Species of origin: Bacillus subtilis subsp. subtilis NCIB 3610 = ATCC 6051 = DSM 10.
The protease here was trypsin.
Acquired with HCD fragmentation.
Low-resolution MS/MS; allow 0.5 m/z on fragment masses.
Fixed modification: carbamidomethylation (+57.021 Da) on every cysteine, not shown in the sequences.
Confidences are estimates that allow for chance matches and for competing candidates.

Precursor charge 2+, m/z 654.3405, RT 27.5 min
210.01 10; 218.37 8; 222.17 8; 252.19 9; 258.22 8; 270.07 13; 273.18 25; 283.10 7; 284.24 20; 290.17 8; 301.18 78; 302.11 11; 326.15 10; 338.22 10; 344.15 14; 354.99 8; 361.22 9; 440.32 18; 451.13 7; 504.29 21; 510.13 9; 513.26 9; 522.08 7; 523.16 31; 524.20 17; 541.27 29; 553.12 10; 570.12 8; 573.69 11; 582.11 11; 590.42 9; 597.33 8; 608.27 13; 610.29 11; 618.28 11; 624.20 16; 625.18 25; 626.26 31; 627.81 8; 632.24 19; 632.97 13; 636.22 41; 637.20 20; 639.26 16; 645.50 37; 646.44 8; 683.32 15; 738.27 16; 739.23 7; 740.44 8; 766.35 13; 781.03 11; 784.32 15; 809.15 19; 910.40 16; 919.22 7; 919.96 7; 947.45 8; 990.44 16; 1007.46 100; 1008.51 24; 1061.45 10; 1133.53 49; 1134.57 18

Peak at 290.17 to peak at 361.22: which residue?
Observed difference: 71.05. Matching residue: alanine (A). Residue mass: 71.04.

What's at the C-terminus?
Arginine, R.

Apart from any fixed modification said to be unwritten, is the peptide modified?
No, none to report.

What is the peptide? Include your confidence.
SGRPTALTYADR [99%]

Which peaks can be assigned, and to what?
a3+ 273.18, b3-H2O+ 283.10, y2+ 290.17, b3+ 301.18, y3-NH3+ 344.15, y3+ 361.22, y9++ 504.29, y4+ 524.20, b6-NH3+ 553.12, b6+ 570.12, y5+ 625.18, precursor-H2O++ 645.50, b7+ 683.32, y6+ 738.27, y6+ 13C 739.23, b8-H2O+ 766.35, b8+ 784.32, y8+ 910.40, b9+ 947.45, y9-NH3+ or a10+ 990.44, y9+ 1007.46, y9+ 13C 1008.51, b11+ 1133.53, b11+ 13C 1134.57

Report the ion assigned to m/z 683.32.
For m/z 683.32, the assignment is b7+: the first 7 residues (SGRPTAL), charge 1+.

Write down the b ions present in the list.
b3, b6, b7, b8, b9 and b11.